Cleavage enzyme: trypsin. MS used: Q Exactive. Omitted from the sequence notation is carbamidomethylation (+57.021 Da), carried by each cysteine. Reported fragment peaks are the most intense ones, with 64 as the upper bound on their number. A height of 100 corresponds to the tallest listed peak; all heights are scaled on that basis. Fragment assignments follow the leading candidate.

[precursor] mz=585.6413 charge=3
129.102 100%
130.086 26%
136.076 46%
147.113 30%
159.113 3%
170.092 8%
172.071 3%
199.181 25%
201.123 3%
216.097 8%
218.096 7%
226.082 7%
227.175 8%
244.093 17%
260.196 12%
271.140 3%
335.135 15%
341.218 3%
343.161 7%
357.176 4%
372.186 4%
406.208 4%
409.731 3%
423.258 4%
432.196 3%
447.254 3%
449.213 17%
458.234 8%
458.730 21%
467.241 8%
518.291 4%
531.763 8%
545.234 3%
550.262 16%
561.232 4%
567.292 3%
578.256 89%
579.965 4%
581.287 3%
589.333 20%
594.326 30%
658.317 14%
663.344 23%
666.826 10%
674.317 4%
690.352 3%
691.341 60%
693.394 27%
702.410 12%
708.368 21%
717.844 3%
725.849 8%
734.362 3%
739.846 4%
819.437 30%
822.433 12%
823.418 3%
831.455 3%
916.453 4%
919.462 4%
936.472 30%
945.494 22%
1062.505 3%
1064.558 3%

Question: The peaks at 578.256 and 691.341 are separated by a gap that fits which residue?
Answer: Taking the difference yields 113.085, in agreement with leucine or isoleucine (L/I), residue mass 113.084.

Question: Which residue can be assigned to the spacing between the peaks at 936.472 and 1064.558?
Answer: That is a gap of 128.086, so it matches lysine (K) (residue mass 128.095).

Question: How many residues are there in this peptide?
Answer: The peptide has 14 residues.

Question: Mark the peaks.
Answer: 129.102 is y1-H2O+; 130.086 is y1-NH3+; 136.076 is imm Y; 147.113 is y1+; 172.071 is int(GN); 216.097 is int(NE-CO); 226.082 is int(NE-H2O); 244.093 is int(NE); 260.196 is y2+; 271.140 is int(VGN); 335.135 is int(GNY); 343.161 is int(NEV); 372.186 is int(KNE); 423.258 is y3+; 432.196 is b3-NH3+; 449.213 is b3+; 458.234 is b7-H2O++; 458.730 is b7-NH3++; 467.241 is b7++; 531.763 is b8++; 550.262 is a4+; 561.232 is b4-NH3+; 578.256 is b4+; 579.965 is p-NH3+++; 589.333 is y10++; 594.326 is y5+; 658.317 is b11-NH3++; 663.344 is a5+; 666.826 is b11++; 674.317 is b5-NH3+; 691.341 is b5+; 693.394 is y6+; 739.846 is b12-NH3++; 819.437 is b6+; 822.433 is y7+; 916.453 is b7-NH3+; 919.462 is y8-NH3+; 936.472 is y8+; 1062.505 is b8+; 1064.558 is y9+

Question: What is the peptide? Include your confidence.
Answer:
1. RYEEIKNEVGNYIK: firm, 99%